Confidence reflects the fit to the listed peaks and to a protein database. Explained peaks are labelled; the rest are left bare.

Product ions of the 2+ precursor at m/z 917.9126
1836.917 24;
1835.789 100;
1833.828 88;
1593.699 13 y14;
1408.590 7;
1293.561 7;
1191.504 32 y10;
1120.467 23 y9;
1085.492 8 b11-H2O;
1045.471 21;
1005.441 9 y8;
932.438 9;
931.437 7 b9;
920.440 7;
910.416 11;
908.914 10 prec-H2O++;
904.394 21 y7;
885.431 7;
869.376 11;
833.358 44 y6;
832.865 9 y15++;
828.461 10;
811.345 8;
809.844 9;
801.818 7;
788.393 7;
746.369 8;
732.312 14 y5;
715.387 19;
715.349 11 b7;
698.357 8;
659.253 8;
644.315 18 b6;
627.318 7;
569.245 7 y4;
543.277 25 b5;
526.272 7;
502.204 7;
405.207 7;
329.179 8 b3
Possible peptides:
#1 (+57.02)-IASVDTADTATYYC(+57.02)AR 0.90
Explained intensity: 39% | Cleavages seen: 11 of 15 | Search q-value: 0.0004 | Order not shown by the fragments: V4-D5, Y13-R16

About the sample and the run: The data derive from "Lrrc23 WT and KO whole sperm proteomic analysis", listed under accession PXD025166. The sample was sourced from Mus musculus. Peptides were produced with trypsin as the protease. Spectra were acquired on timsTOF Pro.